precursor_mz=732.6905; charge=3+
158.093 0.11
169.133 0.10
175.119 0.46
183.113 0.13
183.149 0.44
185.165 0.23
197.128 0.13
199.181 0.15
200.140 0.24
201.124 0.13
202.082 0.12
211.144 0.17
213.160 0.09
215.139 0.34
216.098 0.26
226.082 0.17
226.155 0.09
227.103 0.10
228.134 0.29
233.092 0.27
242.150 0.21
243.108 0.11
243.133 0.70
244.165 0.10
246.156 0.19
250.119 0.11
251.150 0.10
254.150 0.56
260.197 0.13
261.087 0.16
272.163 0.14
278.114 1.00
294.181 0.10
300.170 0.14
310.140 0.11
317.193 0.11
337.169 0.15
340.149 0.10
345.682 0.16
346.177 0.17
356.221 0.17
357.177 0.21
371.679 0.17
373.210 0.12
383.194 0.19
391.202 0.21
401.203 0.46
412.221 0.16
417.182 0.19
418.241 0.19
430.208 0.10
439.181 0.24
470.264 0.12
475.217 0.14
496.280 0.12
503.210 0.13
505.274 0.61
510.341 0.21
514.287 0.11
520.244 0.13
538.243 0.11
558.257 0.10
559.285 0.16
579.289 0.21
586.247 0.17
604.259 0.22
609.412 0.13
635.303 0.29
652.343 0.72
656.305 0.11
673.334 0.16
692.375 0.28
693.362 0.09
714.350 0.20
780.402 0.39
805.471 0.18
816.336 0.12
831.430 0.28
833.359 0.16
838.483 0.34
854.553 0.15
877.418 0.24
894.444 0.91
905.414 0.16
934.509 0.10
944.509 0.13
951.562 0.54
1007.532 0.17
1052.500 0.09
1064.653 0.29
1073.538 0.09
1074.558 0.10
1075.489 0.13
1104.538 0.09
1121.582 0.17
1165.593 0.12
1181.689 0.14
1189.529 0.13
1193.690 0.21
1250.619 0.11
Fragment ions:
158.093: y1-NH3+
175.119: y1+
183.149: a2+
211.144: b2+
246.156: y2+
300.170: y3-NH3+
317.193: y3+
357.177: internal-LEN
412.221: b4+
418.241: y4+
470.264: internal-LENI
505.274: y5+
559.285: b5+
652.343: y6+
656.305: b6-NH3+
673.334: b6+
780.402: y7+
816.336: b7-NH3+
833.359: b7+
877.418: y8-NH3+
894.444: y8+
1007.532: y9+
1075.489: b9+
1104.538: y10-NH3+
1121.582: y10+
1189.529: b10+
1250.619: y11+
Putative peptide: PISNFNC[Carbamidomethyl]LENINQFSTAAR
ID confidence: near certain, 99%
Calculated monoisotopic mass: 2195.0430 Da | Error: +3.1 ppm | Explained intensity: 32% | Backbone bonds with an ion: 16 of 18 | Measured neutral mass: 2195.050 Da

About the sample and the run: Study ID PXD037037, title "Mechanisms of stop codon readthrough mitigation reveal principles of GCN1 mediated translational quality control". The study covers Caenorhabditis elegans and Homo sapiens. Digest: trypsin. Fragmentation: HCD; instrument: Q Exactive HF.